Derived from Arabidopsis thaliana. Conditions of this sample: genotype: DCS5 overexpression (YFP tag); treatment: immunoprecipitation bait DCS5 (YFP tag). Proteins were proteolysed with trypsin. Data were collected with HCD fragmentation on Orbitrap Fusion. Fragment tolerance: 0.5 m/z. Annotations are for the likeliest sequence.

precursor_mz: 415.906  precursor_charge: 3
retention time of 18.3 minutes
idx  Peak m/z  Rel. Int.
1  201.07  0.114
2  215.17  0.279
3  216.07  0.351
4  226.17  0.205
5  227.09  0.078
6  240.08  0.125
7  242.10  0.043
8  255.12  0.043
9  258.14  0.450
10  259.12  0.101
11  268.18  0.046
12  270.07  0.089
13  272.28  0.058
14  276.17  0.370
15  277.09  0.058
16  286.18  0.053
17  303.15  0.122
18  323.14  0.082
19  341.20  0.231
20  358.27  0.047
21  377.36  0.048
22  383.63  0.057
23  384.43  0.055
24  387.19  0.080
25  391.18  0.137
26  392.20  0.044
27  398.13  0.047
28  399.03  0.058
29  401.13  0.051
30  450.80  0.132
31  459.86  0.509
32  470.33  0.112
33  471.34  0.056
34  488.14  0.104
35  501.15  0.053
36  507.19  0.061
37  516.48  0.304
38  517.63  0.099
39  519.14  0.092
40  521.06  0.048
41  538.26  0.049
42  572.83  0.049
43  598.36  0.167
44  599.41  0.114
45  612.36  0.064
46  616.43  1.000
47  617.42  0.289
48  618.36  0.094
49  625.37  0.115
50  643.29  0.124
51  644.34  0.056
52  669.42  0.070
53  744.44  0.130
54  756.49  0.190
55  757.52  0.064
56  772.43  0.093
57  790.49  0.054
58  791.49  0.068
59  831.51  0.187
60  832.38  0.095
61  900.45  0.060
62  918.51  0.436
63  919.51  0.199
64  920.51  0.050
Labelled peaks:
mz,ion
616.43,y5
459.86,y8^2
258.14,y2-18
918.51,y8
276.17,y2
516.48,y9^2
617.42,y5 13C
215.17,b2
919.51,y8 13C
831.51,y7
598.36,y5-18
391.18,y3
450.80,y8-18^2
744.44,y6
832.38,y7 13C
612.36,b6-18
900.45,y8-18
572.83,y10^2
392.20,y3 13C
Putative IDs:
1) TIISSKPKDEK 99%
Chemical formula: C54H96N14O19